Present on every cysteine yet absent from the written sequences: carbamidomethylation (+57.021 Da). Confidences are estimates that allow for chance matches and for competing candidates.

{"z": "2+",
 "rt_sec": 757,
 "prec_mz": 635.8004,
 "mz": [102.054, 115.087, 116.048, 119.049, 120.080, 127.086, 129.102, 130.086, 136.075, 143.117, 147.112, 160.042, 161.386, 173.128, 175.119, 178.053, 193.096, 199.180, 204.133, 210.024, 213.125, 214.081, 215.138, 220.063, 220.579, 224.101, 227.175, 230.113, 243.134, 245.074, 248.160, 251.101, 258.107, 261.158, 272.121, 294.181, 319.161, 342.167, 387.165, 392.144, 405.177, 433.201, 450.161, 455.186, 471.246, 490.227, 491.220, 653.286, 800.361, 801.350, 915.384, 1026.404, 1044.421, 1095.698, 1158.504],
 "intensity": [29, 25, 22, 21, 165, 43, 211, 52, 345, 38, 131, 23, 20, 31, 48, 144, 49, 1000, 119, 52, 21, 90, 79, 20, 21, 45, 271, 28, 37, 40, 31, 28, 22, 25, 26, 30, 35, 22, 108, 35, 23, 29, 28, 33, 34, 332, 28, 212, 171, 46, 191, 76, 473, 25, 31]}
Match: LIEDFYGNDGK 99%
Formula: C57H83N13O20
Monoisotopic mass: 1269.5877 Da
Intensity explained: 77%
Bond coverage: 9 of 10
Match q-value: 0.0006
Measured neutral mass: 1269.586 Da
Ion assignments: 147.112 y1 | 204.133 y2 | 319.161 y3 | 433.201 y4 | 490.227 y5 | 653.286 y6 | 800.361 y7 | 915.384 y8 | 1044.421 y9 | 227.175 b2 | 471.246 b4 | 129.102 y1-H2O | 130.086 y1-NH3 | 1026.404 y9-H2O | 199.180 a2 | 215.138 internal IE-CO | 243.134 internal IE | 245.074 internal ED | 392.144 internal EDF | 450.161 internal YGND | 102.054 immonium E | 120.080 immonium F | 136.075 immonium Y

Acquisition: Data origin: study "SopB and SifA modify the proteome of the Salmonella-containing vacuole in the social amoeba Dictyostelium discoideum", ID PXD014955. The study covers Dictyostelium discoideum and Salmonella enterica subsp. enterica serovar Typhimurium str. 14028S. Sample conditions: fraction: gel slice 1. Digestion protease: trypsin. Run on Q Exactive, fragmented with HCD.